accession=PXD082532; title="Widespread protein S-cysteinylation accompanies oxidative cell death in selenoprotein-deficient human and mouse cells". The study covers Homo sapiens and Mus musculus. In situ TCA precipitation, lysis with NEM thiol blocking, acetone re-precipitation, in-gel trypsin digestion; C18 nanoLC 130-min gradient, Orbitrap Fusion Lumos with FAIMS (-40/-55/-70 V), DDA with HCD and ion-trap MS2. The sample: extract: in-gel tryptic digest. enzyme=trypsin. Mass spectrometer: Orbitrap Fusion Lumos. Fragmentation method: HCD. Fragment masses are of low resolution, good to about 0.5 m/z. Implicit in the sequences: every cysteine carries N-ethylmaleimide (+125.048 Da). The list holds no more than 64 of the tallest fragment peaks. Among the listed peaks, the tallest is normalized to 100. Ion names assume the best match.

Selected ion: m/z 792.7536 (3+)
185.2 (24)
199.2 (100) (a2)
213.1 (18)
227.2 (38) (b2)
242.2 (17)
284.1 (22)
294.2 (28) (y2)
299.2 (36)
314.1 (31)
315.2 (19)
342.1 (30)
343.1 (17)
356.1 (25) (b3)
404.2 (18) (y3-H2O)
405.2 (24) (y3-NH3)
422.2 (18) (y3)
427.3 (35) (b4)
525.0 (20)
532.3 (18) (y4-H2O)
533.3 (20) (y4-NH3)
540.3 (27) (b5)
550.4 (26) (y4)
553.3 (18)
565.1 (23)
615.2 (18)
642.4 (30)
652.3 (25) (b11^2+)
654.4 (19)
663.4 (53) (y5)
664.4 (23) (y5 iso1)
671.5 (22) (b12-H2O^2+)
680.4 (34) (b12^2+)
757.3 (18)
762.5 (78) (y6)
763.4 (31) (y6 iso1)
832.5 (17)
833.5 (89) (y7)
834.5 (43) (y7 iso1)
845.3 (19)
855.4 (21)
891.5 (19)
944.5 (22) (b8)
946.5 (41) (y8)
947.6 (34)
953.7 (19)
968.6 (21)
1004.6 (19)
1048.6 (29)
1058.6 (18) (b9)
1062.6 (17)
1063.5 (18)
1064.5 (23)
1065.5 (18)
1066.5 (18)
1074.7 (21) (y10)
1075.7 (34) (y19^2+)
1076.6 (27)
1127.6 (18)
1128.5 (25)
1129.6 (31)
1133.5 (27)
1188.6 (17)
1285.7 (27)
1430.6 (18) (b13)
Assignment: [Acetyl]-AIEALKEFNEDGALAVLQQFK (0.80)
Measured neutral mass: 2375.239 Da